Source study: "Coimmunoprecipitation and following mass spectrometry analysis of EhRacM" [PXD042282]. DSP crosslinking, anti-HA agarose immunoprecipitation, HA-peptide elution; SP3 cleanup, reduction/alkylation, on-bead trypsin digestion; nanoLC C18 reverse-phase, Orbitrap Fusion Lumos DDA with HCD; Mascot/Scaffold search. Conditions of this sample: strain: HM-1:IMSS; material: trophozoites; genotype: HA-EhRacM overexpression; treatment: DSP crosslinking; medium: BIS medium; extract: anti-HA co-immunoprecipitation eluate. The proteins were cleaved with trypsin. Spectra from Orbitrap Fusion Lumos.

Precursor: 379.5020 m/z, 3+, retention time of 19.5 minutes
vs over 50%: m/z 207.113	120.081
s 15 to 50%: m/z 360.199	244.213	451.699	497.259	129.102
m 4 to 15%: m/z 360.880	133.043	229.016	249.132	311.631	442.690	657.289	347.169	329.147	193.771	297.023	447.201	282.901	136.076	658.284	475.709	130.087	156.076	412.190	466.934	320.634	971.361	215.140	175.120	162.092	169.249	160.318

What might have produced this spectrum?
SFGSTC[Carbamidomethyl]HGAGR [very strong, 99%]

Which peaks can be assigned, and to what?
175.120 y1 +R, 360.199 y4 +GAG, 497.259 y5 +H, 249.132 y5(2+), 657.289 y6 +C[Carbamidomethyl], 329.147 y6(2+), 451.699 y9(2+) +GST, 320.634 y6-NH3(2+), 442.690 y9-H2O(2+), 207.113 a2, 120.081 imm(F), 133.043 imm(C(cam))

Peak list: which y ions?
y1, y4, y5, y6 and y9.

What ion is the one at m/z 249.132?
m/z 249.132 is identified as y5(2+), representing the last 5 residues (HGAGR), charge 2+.

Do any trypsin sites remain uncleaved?
None.